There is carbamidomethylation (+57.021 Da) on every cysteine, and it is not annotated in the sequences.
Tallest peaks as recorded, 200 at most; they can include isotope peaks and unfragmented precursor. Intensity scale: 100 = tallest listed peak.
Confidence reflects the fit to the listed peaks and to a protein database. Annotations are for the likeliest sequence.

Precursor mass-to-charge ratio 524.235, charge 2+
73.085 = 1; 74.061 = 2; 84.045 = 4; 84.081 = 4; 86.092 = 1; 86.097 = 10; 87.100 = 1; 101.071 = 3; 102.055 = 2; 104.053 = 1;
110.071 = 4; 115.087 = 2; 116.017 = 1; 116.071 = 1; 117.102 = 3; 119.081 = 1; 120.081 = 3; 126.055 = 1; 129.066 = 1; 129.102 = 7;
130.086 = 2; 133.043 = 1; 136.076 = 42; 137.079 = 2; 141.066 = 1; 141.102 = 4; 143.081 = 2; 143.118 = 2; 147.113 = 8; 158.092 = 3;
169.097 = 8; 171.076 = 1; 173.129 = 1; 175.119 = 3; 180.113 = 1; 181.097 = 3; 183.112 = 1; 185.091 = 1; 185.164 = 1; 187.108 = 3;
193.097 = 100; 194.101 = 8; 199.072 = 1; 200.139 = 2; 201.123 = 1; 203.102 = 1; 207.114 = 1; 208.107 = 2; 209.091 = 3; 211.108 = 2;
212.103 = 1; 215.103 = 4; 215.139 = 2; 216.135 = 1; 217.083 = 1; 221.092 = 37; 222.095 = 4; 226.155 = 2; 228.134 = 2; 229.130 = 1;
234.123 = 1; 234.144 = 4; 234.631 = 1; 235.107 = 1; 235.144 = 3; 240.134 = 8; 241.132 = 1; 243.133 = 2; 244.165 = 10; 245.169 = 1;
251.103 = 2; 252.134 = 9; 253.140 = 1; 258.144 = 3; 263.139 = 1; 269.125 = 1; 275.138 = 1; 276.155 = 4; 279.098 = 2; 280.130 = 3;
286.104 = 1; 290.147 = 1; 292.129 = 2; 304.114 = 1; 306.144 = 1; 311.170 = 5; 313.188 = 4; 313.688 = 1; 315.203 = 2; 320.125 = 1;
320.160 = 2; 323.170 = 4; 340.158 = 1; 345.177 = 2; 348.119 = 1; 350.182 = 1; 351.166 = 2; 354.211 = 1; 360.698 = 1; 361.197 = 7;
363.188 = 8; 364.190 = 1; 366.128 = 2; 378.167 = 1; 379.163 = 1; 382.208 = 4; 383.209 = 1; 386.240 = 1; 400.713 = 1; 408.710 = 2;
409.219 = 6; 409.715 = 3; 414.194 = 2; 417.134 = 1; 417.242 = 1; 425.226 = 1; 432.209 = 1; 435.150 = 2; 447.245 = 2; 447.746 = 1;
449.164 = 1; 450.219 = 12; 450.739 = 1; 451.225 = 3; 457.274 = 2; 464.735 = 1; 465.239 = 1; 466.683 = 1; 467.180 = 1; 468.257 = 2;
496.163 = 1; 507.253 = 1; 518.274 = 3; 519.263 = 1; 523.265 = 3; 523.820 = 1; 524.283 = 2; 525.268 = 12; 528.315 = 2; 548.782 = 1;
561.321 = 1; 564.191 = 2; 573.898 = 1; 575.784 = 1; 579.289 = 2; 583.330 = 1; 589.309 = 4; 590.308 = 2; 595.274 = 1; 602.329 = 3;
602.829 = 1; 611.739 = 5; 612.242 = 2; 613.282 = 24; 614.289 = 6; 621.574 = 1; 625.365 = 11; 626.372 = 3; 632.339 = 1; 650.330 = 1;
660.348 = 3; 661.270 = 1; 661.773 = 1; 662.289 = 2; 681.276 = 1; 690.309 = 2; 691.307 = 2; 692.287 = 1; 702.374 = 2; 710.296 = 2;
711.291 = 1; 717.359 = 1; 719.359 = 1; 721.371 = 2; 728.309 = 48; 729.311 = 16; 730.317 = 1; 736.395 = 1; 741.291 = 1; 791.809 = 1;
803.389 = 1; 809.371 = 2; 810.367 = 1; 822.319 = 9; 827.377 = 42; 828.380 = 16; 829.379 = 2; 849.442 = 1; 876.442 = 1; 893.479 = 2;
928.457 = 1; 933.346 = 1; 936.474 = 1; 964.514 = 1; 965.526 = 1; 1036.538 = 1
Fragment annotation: 84.045 E-H2O immonium, 84.081 K-NH3 immonium, 102.055 E immonium, 129.102 y1-H2O, 130.086 y1-NH3, 136.076 Y immonium, 137.079 Y immonium 13C, 147.113 y1, 187.108 internal VD-CO, 193.097 a2, 194.101 a2 13C, 199.072 internal SE-H2O, 215.103 internal VD, 217.083 internal SE, 221.092 b2, 222.095 b2 13C, 235.144 internal YV-CO, 251.103 internal YS, 258.144 y2-H2O, 263.139 internal YV, 276.155 y2, 279.098 internal DY, 286.104 internal SSE-H2O, 304.114 internal SSE, 320.160 b3, 345.177 y3-H2O, 348.119 internal DYS-H2O, 363.188 y3, 364.190 y3 13C, 366.128 internal DYS, 378.167 internal YVD, 414.194 y7++, 432.209 y4-H2O, 450.219 y4, 451.225 y4 13C, 467.180 internal YSSE, 595.274 y5-H2O, 613.282 y5, 614.289 y5 13C, 710.296 y6-H2O, 728.309 y6, 729.311 y6 13C, 730.317 y6 13C2, 809.371 y7-H2O, 827.377 y7, 828.380 y7 13C, 829.379 y7 13C2
Proposed sequence: GYVDYSSEK, almost certain, 99%
PTMs: none | Elemental formula: C46H66N10O18 | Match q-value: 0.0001 | Source protein: Uncharacterized protein (NEZAVI_LOCUS849, A0A9P0E6S1) | Location: 392-400 | Taxon: Nezara viridula | Neutral mass: 1046.455 Da

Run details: The sample under study is from Nezara viridula. Conditions of this sample: material: salivary glands; sex and stage: mature female; extract: soluble protein extract, trypsin digest. Digestion enzyme: trypsin. MS used: Q Exactive Plus.